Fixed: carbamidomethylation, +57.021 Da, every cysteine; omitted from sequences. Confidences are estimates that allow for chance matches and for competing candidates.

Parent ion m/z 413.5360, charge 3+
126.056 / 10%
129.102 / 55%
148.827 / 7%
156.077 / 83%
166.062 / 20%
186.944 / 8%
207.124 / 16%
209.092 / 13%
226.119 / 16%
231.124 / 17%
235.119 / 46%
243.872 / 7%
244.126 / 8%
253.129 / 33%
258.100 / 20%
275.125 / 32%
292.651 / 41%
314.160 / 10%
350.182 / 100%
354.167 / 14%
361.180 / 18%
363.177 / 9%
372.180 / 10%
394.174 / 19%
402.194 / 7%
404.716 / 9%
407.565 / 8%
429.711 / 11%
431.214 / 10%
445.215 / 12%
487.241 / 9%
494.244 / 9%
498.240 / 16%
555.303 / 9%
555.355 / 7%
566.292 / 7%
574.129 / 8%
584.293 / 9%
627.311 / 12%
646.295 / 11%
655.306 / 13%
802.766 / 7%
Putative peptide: DKHHHPHPPH
ID confidence: almost certain
PTMs: none | Elemental formula: C55H75N21O13 | Calculated monoisotopic mass: 1237.5853 Da | Matched intensity: 61% | Backbone bonds with an ion: 8 of 9 | Species: Trichoplusia ni | Residues whose order the peaks leave open: D1-K2
Fragment assignments: y1 +H = 156.08 | y2 +P = 253.13 | y3 +P = 350.18 | y4 +H = 487.24 | y5 +P = 584.29 | y5 2+ = 292.65 | y6 2+ +H = 361.18 | y7 2+ +H = 429.71 | y8 2+ +H = 498.24 | b2 +DK = 244.13 | b5 +HHH = 655.31 | b7 2+ +PH = 445.22 | y2-H2O = 235.12 | b2-H2O = 226.12 | b3-H2O = 363.18 | a5 = 627.31 | int. HH = 275.13 | int. HHP = 372.18

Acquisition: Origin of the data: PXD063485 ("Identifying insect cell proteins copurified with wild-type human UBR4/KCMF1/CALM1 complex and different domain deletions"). Sample species: Trichoplusia ni. Recorded for this sample: strain: High Five cells; material: purified recombinant human UBR4/KCMF1/CALM1 complex with copurified insect proteins; extract: HisTrap affinity and size-exclusion purification. Enzyme used for proteolysis: Asp-N. Instrument: Orbitrap Exploris 480 (fragmentation by HCD).